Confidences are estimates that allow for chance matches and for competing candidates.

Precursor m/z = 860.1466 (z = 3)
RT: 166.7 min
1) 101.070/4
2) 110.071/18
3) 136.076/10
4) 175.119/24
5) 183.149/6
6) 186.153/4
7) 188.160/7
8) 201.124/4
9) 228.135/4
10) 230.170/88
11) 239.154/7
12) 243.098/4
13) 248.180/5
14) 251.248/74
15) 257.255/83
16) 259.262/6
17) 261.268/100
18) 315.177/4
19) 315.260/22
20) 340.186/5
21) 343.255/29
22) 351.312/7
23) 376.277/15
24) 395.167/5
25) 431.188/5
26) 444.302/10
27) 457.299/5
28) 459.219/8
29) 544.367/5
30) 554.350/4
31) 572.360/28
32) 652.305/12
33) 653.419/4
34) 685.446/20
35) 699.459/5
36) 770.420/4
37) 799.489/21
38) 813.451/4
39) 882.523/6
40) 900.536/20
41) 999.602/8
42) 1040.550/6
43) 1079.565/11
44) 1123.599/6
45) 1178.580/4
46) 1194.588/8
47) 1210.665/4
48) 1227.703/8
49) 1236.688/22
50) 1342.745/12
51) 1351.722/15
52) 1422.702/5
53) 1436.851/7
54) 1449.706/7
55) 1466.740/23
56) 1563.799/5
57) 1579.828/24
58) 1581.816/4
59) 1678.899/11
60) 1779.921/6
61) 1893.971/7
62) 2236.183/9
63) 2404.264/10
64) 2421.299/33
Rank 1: [+229.1629]-ITQLNTVLDDLNK[+229.1629]GQYER (prob. 99%)
Precursor error: +0.4 ppm
Measured neutral mass: 2577.418 Da
Order not fixed by the main ion series: N12-K13, G14-E17
Annotation: 101.070 = immonium Q | 136.076 = immonium Y | 175.119 = y1 | 201.124 = int(TV) | 228.135 = int(LN) | 230.170 = whole tag | 315.260 = a1 | 343.255 = b1 | 444.302 = b2 | 544.367 = a3 | 554.350 = b3-H2O | 572.360 = b3 | 652.305 = y5 | 685.446 = b4 | 799.489 = b5 | 882.523 = b6-H2O | 900.536 = b6 | 999.602 = b7 | 1123.599 = y7 | 1227.703 = b9 | 1236.688 = y8 | 1342.745 = b10 | 1351.722 = y9 | 1449.706 = y10-NH3 | 1466.740 = y10 | 1579.828 = y11 | 1678.899 = y12 | 1893.971 = y14 | 2236.183 = y17

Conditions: The sample originates from Mytilus galloprovincialis. Sample details: run type: fraction series; material: gills; mixed conditions: control, solvent control (acetone) and TDCPP 10 µg/L at 7 and 28 days; extract: high pH reversed-phase peptide fraction; fraction: fraction 5. The digesting enzyme was trypsin. Instrument | LTQ Orbitrap Elite.